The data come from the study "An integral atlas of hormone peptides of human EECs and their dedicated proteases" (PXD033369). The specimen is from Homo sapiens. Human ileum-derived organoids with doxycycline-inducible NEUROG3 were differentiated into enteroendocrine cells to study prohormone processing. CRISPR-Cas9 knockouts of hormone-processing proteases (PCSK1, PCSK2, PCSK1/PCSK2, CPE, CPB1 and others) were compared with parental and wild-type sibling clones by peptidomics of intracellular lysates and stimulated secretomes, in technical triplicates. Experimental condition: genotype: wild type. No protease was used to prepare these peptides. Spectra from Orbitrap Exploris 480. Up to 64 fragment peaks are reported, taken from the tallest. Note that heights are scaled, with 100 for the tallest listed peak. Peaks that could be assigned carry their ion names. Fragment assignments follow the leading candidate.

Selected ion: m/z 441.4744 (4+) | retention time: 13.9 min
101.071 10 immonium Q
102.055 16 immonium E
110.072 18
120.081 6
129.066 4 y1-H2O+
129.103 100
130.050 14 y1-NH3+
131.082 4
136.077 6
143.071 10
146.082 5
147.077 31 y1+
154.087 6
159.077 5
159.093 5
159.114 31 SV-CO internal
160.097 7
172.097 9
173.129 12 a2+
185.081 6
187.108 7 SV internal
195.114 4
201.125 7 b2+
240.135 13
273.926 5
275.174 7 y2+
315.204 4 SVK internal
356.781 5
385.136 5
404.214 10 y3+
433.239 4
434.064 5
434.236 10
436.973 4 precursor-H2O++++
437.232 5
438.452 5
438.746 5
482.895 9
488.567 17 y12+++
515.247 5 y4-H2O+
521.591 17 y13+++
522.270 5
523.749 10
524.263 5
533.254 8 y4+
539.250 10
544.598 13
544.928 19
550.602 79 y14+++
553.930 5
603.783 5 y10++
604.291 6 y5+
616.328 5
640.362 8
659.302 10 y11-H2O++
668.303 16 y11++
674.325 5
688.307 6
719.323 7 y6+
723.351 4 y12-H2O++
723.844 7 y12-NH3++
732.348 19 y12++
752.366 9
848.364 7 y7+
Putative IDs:
  LSVKEETKEDAEEKQ, probability 99%
PTMs: none
Calculated mass: 1761.8632 Da
Precursor error: +3.0 ppm
Matched intensity: 50%
Bond coverage: 12 of 14
Residues the ladder does not order: E6-K8